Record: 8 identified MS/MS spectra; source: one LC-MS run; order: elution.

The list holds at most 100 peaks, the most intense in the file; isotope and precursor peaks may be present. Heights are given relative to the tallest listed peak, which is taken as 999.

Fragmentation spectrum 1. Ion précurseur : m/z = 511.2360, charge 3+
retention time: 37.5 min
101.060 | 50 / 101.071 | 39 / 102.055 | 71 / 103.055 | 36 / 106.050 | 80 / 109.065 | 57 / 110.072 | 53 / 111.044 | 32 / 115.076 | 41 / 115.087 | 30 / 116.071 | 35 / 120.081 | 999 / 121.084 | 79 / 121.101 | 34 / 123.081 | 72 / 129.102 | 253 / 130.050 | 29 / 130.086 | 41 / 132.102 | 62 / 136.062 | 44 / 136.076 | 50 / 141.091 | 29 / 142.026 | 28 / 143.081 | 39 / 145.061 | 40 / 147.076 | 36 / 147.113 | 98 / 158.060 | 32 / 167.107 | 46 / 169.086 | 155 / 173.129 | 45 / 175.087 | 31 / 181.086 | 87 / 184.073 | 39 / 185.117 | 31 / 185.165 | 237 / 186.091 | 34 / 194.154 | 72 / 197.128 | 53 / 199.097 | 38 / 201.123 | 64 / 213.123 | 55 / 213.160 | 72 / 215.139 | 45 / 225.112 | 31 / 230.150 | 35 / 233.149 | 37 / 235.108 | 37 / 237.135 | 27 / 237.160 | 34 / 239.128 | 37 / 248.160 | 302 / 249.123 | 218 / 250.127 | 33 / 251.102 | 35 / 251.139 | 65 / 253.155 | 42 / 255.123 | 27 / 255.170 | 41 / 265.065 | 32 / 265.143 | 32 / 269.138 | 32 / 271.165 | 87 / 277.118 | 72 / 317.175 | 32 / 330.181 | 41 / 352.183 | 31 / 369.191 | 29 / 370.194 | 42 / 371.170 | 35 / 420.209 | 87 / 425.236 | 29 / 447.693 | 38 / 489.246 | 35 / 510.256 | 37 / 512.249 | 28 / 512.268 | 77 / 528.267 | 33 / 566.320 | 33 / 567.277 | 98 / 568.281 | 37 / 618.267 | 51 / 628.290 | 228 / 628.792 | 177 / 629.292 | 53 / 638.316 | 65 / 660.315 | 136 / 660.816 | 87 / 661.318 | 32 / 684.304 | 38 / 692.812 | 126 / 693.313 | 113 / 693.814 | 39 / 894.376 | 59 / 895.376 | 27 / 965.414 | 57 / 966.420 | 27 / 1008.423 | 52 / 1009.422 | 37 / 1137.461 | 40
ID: FETRMNDAFGDTK (prob. 99%)
Calculated monoisotopic mass: 1530.6773 Da
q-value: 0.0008
From protein: Transcription intermediary factor 1-beta (Trim28, Q62318)
Annotation:
147.11	y1
248.16	y2
420.21	y4
567.28	y5
638.32	y6
628.29	y11(2+)
692.81	y12(2+)
277.12	b2
894.38	b7
447.69	b7(2+)
965.41	b8
129.10	y1-H2O
130.09	y1-NH3
230.15	y2-H2O
116.07	y2-NH3(2+)
684.30	y12-NH3(2+)
249.12	a2
102.06	E immonium
120.08	F immonium
121.08	F immonium iso1
250.13	a2 iso1
568.28	y5 iso1
628.79	y11(2+) iso1
629.29	y11(2+) iso2
693.31	y12(2+) iso1
693.81	y12(2+) iso2
895.38	b7 iso1
966.42	b8 iso1

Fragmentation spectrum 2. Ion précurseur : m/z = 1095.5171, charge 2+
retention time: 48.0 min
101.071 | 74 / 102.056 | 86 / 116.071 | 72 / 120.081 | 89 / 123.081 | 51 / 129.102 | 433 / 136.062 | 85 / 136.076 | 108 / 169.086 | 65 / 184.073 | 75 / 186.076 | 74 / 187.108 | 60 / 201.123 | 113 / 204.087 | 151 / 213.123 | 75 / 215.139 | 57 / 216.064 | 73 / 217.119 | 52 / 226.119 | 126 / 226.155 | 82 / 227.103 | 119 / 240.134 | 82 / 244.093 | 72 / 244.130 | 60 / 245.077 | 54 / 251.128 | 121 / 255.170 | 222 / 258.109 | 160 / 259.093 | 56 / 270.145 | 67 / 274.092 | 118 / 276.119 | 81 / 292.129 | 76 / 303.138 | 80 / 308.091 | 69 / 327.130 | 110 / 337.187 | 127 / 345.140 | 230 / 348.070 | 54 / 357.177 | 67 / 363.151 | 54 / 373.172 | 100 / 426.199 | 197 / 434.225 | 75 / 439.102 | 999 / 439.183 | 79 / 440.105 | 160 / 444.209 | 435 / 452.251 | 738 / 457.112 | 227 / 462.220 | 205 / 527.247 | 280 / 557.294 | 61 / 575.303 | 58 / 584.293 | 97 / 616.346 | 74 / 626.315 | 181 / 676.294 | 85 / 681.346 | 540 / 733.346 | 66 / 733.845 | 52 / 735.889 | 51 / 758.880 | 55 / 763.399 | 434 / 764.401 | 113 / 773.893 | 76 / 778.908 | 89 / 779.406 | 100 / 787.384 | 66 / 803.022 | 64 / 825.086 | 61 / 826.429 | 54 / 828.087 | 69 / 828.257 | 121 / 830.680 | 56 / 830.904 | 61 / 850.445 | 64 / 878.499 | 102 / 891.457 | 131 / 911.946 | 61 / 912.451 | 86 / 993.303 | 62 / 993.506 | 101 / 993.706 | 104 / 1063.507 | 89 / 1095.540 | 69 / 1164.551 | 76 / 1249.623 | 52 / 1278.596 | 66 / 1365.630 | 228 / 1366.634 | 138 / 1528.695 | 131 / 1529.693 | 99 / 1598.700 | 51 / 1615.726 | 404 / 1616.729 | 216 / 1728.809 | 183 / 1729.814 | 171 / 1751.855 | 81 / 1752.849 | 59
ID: SSSTVISYSNTGDGAPKVYQE (prob. 99%)
Calculated monoisotopic mass: 2189.0124 Da
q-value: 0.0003
From protein: Myeloid leukemia factor 2 (Mlf2, Q99KX1)
Annotation:
276.12	y2
439.18	y3
763.40	y6
891.46	y8
1063.51	y10
1164.55	y11
1278.60	y12
1365.63	y13
1528.70	y14
1615.73	y15
1728.81	y16
363.15	b4
462.22	b5
575.30	b6
1751.86	b18
258.11	y2-H2O
259.09	y2-NH3
1598.70	y15-NH3
244.09	b3-H2O
345.14	b4-H2O
444.21	b5-H2O
557.29	b6-H2O
434.23	a5
226.12	int(GAP)
616.35	int(PKVYQ)
101.07	Q immonium
102.06	E immonium
136.08	Y immonium
764.40	y6 iso1
1366.63	y13 iso1
1529.69	y14 iso1
1616.73	y15 iso1
1729.81	y16 iso1
1752.85	b18 iso1

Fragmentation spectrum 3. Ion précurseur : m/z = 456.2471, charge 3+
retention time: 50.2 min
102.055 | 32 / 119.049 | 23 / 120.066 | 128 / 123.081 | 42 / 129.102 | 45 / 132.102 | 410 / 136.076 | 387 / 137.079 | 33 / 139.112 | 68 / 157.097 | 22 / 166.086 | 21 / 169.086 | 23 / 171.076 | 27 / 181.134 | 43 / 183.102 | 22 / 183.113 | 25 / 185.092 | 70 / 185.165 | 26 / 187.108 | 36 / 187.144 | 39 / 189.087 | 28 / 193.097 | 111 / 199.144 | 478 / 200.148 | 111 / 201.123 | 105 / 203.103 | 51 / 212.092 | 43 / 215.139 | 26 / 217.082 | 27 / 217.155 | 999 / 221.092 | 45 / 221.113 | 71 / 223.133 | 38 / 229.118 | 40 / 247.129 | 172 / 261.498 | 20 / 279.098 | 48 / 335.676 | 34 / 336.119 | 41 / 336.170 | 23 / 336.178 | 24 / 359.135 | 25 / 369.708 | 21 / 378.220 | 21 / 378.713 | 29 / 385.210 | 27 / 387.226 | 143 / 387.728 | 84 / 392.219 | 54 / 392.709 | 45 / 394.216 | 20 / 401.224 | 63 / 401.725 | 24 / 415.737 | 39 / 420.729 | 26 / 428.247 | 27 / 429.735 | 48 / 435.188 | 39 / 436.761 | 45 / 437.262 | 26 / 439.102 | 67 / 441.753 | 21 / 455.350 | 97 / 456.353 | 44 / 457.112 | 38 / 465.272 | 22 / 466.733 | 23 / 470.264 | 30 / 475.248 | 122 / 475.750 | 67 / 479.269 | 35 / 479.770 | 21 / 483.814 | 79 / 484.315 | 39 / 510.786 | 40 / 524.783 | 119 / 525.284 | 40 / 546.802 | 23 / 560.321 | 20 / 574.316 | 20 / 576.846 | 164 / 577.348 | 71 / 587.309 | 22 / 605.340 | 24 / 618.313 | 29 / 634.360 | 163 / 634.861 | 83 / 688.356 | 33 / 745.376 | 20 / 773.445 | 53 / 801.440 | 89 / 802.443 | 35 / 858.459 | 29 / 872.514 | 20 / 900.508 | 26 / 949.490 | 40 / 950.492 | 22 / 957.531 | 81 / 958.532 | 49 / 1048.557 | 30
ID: RKGMNTLVGYDL (prob. 99%)
Calculated monoisotopic mass: 1365.7075 Da
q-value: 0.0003
From protein: Cytochrome c oxidase subunit 5A, mitochondrial (Cox5a, P12787)
Annotation:
132.10	y1
247.13	y2
587.31	b5
688.36	b6
801.44	b7
401.22	b7(2+)
900.51	b8
957.53	b9
479.27	b9(2+)
618.31	b11(2+)
229.12	y2-H2O
335.68	b6-H2O(2+)
336.17	b6-NH3(2+)
392.22	b7-H2O(2+)
392.71	b7-NH3(2+)
441.75	b8-H2O(2+)
470.26	b9-H2O(2+)
773.45	a7
872.51	a8
336.12	int(GYD)
435.19	int(VGYD)
136.08	Y immonium
137.08	Y immonium iso1
336.18	b6-H2O(2+) iso1
401.73	b7(2+) iso1
479.77	b9(2+) iso1
802.44	b7 iso1
958.53	b9 iso1

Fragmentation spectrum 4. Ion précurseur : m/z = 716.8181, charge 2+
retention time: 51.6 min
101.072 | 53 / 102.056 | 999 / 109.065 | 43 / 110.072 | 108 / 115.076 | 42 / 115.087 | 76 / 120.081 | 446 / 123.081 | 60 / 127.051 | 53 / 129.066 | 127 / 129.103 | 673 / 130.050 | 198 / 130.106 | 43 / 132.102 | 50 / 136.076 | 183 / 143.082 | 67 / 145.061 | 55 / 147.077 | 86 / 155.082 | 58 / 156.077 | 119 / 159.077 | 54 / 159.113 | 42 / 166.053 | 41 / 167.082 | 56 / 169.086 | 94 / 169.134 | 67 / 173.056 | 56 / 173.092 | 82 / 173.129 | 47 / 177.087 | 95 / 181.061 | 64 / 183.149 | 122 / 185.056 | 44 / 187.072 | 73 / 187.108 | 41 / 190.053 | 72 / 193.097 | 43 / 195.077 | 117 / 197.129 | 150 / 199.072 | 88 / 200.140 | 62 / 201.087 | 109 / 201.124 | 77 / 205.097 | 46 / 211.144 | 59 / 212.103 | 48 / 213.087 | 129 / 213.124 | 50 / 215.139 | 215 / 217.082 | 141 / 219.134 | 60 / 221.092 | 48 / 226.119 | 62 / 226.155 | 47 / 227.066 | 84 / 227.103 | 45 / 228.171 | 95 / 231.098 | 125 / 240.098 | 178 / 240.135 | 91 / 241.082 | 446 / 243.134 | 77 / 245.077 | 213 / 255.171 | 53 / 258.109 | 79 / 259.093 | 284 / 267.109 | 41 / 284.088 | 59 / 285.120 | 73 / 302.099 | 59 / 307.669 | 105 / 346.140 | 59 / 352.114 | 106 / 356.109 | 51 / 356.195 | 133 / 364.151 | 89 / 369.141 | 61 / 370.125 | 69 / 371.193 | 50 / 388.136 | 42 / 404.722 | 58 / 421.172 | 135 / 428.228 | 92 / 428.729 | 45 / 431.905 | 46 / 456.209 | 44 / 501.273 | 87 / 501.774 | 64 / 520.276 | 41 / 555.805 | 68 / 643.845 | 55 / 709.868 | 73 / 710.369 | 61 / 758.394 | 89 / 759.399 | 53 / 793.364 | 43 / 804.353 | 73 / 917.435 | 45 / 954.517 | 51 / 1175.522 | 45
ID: EQEELENYIEH (prob. 99%)
Calculated monoisotopic mass: 1431.6154 Da
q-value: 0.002
From protein: Neurosecretory protein VGF (Vgf, Q0VGU4)
Annotation:
156.08	y1
285.12	y2
804.35	y6
917.44	y7
1175.52	y9
258.11	b2
267.11	y2-H2O
240.10	b2-H2O
241.08	b2-NH3
369.14	b3-H2O
370.13	b3-NH3
102.06	a1
101.07	Q immonium
110.07	H immonium
136.08	Y immonium

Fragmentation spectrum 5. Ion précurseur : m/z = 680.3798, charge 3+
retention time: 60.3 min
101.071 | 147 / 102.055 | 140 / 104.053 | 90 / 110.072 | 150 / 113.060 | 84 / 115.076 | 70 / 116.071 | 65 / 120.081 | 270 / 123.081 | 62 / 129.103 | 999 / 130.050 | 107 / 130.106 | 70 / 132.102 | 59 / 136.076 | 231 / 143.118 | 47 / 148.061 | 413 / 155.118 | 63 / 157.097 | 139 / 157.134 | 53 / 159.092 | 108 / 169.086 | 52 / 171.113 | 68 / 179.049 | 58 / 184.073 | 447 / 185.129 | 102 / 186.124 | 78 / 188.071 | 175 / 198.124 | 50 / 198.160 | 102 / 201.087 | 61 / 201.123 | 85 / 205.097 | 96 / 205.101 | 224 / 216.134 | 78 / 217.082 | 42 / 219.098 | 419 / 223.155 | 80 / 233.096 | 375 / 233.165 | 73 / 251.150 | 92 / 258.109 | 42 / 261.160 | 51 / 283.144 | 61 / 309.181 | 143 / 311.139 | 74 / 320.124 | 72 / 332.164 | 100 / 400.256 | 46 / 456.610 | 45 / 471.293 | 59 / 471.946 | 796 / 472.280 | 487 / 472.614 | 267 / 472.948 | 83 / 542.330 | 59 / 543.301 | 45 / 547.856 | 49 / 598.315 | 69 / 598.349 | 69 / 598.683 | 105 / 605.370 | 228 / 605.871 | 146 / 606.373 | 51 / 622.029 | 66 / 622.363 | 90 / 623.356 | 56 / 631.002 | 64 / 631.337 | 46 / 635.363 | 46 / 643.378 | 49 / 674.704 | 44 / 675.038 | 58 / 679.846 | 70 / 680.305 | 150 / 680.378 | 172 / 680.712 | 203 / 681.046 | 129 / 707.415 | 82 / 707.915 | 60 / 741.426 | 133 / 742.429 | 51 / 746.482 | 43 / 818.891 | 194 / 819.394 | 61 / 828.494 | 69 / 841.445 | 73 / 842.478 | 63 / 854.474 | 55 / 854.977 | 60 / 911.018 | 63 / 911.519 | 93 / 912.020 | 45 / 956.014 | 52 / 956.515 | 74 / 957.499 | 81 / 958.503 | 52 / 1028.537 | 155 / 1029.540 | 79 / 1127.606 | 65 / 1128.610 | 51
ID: KSLAAATGKQELAKYFLAE (prob. 99%)
Calculated monoisotopic mass: 2038.1099 Da
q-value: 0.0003
From protein: Somatostatin (Sst, P60041)
Annotation:
148.06	y1
219.10	y2
841.45	y7
956.01	y18(2+)
216.13	b2
400.26	b4
471.29	b5
542.33	b6
643.38	b7
828.49	b9
543.30	b11(2+)
635.36	b13(2+)
854.47	b16(2+)
911.02	b17(2+)
130.05	y1-H2O
201.09	y2-H2O
198.12	b2-H2O
674.70	precursor-NH3(3+)
680.38	precursor(3+)
101.07	Q immonium
102.06	E immonium
120.08	F immonium
136.08	Y immonium
675.04	precursor-NH3(3+) iso1
680.71	precursor(3+) iso1
681.05	precursor(3+) iso2
854.98	b16(2+) iso1
911.52	b17(2+) iso1
912.02	b17(2+) iso2
956.52	y18(2+) iso1

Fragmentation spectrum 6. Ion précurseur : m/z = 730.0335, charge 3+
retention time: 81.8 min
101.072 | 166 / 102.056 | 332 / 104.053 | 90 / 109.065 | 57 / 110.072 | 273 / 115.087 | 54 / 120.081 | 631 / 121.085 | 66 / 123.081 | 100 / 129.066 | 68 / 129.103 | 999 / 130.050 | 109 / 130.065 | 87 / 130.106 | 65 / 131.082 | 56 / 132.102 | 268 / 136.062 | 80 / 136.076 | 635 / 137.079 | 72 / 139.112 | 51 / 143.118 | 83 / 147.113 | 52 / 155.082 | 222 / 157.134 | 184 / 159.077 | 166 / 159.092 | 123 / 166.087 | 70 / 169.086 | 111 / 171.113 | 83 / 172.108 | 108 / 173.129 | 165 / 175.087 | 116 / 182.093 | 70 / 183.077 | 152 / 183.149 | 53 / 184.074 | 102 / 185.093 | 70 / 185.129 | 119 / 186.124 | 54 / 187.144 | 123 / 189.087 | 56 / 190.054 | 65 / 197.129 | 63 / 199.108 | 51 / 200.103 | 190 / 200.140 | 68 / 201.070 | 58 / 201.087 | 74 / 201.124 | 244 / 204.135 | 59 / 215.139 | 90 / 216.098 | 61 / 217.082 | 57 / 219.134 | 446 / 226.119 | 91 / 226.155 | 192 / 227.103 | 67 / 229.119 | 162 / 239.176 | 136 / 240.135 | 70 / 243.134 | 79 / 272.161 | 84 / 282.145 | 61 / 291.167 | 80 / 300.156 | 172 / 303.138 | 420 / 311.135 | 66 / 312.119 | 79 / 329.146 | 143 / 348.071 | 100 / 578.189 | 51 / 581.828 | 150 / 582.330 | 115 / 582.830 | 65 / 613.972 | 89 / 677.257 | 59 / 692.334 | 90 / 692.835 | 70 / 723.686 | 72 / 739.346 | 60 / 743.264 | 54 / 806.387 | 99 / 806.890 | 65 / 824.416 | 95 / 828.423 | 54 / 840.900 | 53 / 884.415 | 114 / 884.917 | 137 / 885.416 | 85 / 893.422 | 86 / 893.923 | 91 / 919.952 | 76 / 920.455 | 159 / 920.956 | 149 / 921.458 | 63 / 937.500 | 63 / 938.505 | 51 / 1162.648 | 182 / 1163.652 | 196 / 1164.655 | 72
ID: PPSPAM(+15.99)AASKGLGSDLDSSLASL (prob. 90%)
Calculated monoisotopic mass: 2187.0729 Da
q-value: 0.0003
From protein: Clathrin coat assembly protein AP180 (Snap91, Q61548)
Annotation:
132.10	y1
219.13	y2
920.46	y9
282.15	b3
739.35	b8
806.39	b17(2+)
893.42	b19(2+)
201.12	y2-H2O
272.16	y3-H2O
840.90	b18-H2O(2+)
884.42	b19-H2O(2+)
104.05	M immonium
806.89	b17(2+) iso1
884.92	b19-H2O(2+) iso1
885.42	b19-H2O(2+) iso2
893.92	b19(2+) iso1
921.46	y9 iso1

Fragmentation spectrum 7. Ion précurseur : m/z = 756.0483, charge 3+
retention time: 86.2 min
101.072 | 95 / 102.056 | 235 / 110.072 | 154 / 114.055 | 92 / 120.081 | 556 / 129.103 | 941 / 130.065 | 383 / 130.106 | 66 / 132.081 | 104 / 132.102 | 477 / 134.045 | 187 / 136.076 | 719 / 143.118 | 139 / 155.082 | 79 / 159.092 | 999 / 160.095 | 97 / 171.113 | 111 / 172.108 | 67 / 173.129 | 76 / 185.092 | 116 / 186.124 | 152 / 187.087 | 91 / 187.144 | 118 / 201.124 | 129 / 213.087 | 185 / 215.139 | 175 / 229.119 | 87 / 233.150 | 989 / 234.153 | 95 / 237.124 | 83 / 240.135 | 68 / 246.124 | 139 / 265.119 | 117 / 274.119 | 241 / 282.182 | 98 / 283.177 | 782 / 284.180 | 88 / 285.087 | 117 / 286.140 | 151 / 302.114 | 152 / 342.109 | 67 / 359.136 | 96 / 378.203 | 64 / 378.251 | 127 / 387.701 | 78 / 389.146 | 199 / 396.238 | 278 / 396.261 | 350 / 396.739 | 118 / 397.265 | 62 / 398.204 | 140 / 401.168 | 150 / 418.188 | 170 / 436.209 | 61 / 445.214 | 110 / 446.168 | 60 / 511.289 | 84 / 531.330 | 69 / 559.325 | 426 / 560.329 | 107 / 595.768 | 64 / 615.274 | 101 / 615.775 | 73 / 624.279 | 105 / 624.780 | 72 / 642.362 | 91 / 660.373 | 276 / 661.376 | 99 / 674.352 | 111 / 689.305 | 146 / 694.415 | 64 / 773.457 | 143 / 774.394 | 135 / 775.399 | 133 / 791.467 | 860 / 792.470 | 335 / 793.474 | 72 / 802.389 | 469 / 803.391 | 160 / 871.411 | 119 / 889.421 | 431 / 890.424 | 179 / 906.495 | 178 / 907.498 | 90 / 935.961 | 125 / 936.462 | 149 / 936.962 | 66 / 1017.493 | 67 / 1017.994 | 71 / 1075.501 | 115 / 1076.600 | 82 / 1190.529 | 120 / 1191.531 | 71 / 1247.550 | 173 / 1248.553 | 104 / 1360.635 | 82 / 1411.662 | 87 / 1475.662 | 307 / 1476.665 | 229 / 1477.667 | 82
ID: M(+15.99)NRPSSISWDGLDPGKLYTL (prob. 99%)
Calculated monoisotopic mass: 2265.1100 Da
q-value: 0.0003
From protein: Phosphatidylethanolamine-binding protein 1 (Pebp1, P70296)
Annotation:
132.10	y1
233.15	y2
694.42	y6
791.47	y7
396.24	y7(2+)
906.50	y8
1076.60	y10
418.19	b3
689.31	b6
802.39	b7
889.42	b8
445.21	b8(2+)
1075.50	b9
1190.53	b10
595.77	b10(2+)
1247.55	b11
624.28	b11(2+)
1360.64	b12
1475.66	b13
935.96	b17(2+)
1017.49	b18(2+)
215.14	y2-H2O
378.20	y3-H2O
773.46	y7-H2O
871.41	b8-H2O
436.21	b8-H2O(2+)
615.27	b11-H2O(2+)
1411.66	b13-CH4SO
774.39	a7
143.12	int(GL-CO)
155.08	int(PG)
171.11	int(GL)
173.13	int(SI-CO)
185.09	int(PS)
186.12	int(GK)
201.12	int(SI)
213.09	int(DP)
229.12	int(LD)
237.12	int(YT-CO)
246.12	int(SW-CO)
265.12	int(YT)
274.12	int(SW)
283.18	int(PGK)
286.14	int(DGL)
302.11	int(WD)
359.14	int(WDG)
389.15	int(SWD)
396.26	int(PGKL)
398.20	int(DPGK)
401.17	int(DGLD)
446.17	int(SWDG)
559.33	int(PGKLY)
660.37	int(PGKLYT)
136.08	Y immonium
159.09	W immonium
160.10	W immonium iso1
234.15	y2 iso1
284.18	int(PGK) iso1
396.74	y7(2+) iso1
397.27	int(PGKL) iso1
560.33	int(PGKLY) iso1
615.78	b11-H2O(2+) iso1
624.78	b11(2+) iso1
661.38	int(PGKLYT) iso1
775.40	a7 iso1
792.47	y7 iso1
793.47	y7 iso2
803.39	b7 iso1
890.42	b8 iso1
907.50	y8 iso1
936.46	b17(2+) iso1
936.96	b17(2+) iso2
1017.99	b18(2+) iso1
1191.53	b10 iso1
1248.55	b11 iso1
1476.67	b13 iso1
1477.67	b13 iso2

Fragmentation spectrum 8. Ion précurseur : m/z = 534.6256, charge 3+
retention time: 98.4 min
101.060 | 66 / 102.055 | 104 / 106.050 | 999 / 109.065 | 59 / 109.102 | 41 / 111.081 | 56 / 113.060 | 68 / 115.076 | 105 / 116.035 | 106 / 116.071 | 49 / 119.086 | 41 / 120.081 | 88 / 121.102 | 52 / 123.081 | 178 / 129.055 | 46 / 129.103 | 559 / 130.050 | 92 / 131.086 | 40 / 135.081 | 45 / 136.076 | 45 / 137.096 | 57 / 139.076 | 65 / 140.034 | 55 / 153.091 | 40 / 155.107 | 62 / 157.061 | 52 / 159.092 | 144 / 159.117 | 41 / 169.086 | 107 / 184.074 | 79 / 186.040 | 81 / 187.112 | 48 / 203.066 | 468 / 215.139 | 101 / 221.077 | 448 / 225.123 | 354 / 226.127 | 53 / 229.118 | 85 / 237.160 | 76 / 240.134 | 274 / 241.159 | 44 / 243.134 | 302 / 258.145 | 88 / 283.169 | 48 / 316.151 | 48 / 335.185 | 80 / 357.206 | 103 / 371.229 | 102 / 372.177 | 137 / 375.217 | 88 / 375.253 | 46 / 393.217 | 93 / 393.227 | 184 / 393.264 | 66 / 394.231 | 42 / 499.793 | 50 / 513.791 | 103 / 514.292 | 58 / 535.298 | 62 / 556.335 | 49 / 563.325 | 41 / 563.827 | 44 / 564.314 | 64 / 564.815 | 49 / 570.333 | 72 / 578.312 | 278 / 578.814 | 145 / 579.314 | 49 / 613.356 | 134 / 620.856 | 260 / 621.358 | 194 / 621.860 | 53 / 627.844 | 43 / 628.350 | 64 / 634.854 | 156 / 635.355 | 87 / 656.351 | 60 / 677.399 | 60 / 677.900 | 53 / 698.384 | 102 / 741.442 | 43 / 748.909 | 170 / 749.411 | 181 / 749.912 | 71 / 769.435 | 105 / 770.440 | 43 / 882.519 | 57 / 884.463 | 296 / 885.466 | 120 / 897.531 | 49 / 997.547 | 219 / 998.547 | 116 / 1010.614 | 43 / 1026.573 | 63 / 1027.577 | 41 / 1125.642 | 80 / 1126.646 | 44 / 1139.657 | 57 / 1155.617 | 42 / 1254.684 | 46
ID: (+42.01)-SIEKIWAREILDS (prob. 99%)
Calculated monoisotopic mass: 1600.8461 Da
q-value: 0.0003
From protein: Gamma-enolase (Eno2, P17183)
Annotation:
106.05	y1
221.08	y2
130.05	b1
243.13	b2
372.18	b3
613.36	b5
1026.57	b8
513.79	b8(2+)
1155.62	b9
578.31	b9(2+)
634.85	b10(2+)
748.91	b12(2+)
203.07	y2-H2O
316.15	y3-H2O
225.12	b2-H2O
102.06	a1
215.14	a2
229.12	int(LD)
240.13	int(EK-H2O)
258.15	int(EK)
371.23	int(IEK)
159.09	W immonium
226.13	b2-H2O iso1
514.29	b8(2+) iso1
578.81	b9(2+) iso1
579.31	b9(2+) iso2
635.36	b10(2+) iso1
749.41	b12(2+) iso1
749.91	b12(2+) iso2
1027.58	b8 iso1

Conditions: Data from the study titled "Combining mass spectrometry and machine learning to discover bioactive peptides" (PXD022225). The sample originates from Mus musculus. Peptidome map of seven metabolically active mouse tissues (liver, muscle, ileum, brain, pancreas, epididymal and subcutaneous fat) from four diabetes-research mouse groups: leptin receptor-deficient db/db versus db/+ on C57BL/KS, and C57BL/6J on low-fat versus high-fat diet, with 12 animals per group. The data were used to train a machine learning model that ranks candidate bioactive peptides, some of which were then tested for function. The sample: material: brain; strain: C57BL/KS; genotype: Lepr db/+; health: lean control; time: age 15 weeks. The workflow contained no protease digestion step. Peptides were fragmented with HCD.